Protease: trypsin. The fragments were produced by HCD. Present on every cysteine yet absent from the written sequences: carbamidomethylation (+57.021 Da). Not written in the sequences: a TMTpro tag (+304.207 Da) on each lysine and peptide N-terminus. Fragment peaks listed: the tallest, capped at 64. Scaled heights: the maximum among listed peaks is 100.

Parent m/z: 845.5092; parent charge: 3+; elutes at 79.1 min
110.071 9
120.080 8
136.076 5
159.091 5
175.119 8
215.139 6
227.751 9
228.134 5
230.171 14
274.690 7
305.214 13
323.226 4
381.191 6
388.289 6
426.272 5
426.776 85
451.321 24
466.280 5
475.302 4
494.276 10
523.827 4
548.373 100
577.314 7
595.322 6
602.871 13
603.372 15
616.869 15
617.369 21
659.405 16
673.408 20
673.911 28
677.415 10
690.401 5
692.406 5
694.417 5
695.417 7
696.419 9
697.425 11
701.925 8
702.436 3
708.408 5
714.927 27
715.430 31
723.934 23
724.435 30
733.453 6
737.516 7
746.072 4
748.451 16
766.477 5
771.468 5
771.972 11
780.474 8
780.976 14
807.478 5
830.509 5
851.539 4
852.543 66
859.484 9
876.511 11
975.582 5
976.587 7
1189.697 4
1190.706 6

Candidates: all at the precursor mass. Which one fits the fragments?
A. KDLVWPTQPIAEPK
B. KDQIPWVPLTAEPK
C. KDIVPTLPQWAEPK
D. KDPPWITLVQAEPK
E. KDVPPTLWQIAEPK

Option D. Matched b and y ions by option: 8 for A, 8 for B, 8 for C, 16 for D and 9 for E.

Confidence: 99%
Peaks accounted for:
y2 548.373
b2++ 426.776
b2 852.543
b7-H2O++ 13C 715.430
b7++ 13C 724.435
b6++ 13C 673.911
b7-H2O++ 714.927
y1 451.321
b7++ 723.934
b5++ 13C 617.369
b6++ 673.408
y4 748.451
y3-H2O 659.405
b5++ 616.869
b8++ 13C 780.976
tag ion 305.214
y5 876.511
y3 677.415
int. PPWI 494.276
y5-NH3 859.484
b8++ 780.474
y2++ 274.690
b1 737.516
int. PPWIT 595.322
int. PPW 381.191
int. IT 215.139
int. VQ 228.134
y6 975.582
immonium W 159.091
b8-H2O++ 771.468
int. PPWITL 708.408
b4++ 523.827
b3++ 475.302